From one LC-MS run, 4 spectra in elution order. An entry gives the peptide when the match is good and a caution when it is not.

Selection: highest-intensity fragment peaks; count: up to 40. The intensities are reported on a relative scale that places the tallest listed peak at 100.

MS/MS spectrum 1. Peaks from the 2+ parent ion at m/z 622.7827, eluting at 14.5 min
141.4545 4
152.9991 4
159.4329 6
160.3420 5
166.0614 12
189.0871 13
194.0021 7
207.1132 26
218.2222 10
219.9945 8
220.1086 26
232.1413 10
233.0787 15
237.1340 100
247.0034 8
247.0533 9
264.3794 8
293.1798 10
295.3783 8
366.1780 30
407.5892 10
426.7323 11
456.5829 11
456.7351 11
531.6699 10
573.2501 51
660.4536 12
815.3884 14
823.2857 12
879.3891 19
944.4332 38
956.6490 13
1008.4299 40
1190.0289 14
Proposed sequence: VHEIM[Oxidation]EEEGR
Probability correct: 85%
Identified fragments:
141.4545 4 ?
152.9991 4 ?
159.4329 6 ?
160.3420 5 ?
166.0614 12 ?
189.0871 13 ?
194.0021 7 ?
207.1132 26 ?
218.2222 10 ?
219.9945 8 ?
220.1086 26 ?
232.1413 10 y2
233.0787 15 ?
237.1340 100 b2
247.0034 8 ?
247.0533 9 ?
264.3794 8 ?
293.1798 10 ?
295.3783 8 ?
366.1780 30 b3
407.5892 10 ?
426.7323 11 ?
456.5829 11 ?
456.7351 11 ?
531.6699 10 ?
573.2501 51 y9++
660.4536 12 ?
815.3884 14 y7-CH4SO
823.2857 12 ?
879.3891 19 y7
944.4332 38 y8-CH4SO
956.6490 13 ?
1008.4299 40 y8
1190.0289 14 ?

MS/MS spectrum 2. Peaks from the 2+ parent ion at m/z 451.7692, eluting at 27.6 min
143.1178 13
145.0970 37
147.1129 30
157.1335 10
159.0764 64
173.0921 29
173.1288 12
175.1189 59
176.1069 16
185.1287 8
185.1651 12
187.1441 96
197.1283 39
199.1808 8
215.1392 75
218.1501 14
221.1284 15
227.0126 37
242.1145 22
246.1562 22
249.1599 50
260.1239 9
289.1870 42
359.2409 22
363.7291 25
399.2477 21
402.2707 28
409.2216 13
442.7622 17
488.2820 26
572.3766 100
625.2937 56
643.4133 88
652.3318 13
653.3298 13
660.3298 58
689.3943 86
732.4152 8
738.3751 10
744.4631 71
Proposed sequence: SATAGLIAAK
Probability correct: 99%
Identified fragments:
143.1178 13 ?
145.0970 37 ?
147.1129 30 y1
157.1335 10 ?
159.0764 64 b2
173.0921 29 ?
173.1288 12 ?
175.1189 59 ?
176.1069 16 ?
185.1287 8 ?
185.1651 12 ?
187.1441 96 ?
197.1283 39 ?
199.1808 8 ?
215.1392 75 ?
218.1501 14 y2
221.1284 15 ?
227.0126 37 ?
242.1145 22 b3-H2O
246.1562 22 ?
249.1599 50 ?
260.1239 9 b3
289.1870 42 y3
359.2409 22 ?
363.7291 25 y8-H2O++
399.2477 21 y9-H2O++
402.2707 28 y4
409.2216 13 ?
442.7622 17 p-H2O++
488.2820 26 ?
572.3766 100 y6
625.2937 56 ?
643.4133 88 y7
652.3318 13 ?
653.3298 13 ?
660.3298 58 ?
689.3943 86 ?
732.4152 8 ?
738.3751 10 ?
744.4631 71 y8

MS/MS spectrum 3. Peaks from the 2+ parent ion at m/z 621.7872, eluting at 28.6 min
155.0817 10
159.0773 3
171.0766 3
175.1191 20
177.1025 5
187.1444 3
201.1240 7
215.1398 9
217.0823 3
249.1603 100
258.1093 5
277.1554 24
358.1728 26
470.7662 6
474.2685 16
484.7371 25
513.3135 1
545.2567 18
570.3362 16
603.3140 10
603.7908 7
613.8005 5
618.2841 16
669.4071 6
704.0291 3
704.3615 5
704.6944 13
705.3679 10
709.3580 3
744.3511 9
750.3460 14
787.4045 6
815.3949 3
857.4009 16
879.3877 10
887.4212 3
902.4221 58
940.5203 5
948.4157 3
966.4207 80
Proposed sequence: no reliable match

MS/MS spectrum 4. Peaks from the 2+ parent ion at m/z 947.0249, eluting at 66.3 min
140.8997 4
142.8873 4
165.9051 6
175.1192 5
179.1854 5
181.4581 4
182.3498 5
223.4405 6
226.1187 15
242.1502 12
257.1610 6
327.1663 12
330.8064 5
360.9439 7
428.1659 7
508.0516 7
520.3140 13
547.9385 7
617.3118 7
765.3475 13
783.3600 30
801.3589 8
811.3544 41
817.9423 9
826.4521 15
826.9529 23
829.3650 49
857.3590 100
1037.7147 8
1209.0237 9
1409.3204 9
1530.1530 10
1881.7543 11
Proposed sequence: unassigned

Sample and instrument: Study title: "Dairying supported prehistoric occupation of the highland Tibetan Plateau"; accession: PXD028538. Paleoproteomic study of ancient dental calculus from 40 individuals at archaeological sites across the interior Tibetan Plateau, spanning the late Neolithic to the Imperial period, to trace the onset of dairy consumption. Individuals were grouped by whether they came from arable or non-arable (high-altitude steppe) regions. Extraction blanks and ancient sheep bone positive controls were processed with each of five extraction batches. Experimental condition: extract: SP3 protein extraction, tryptic peptides. Digestion of the proteins employed trypsin. Acquired on Q Exactive.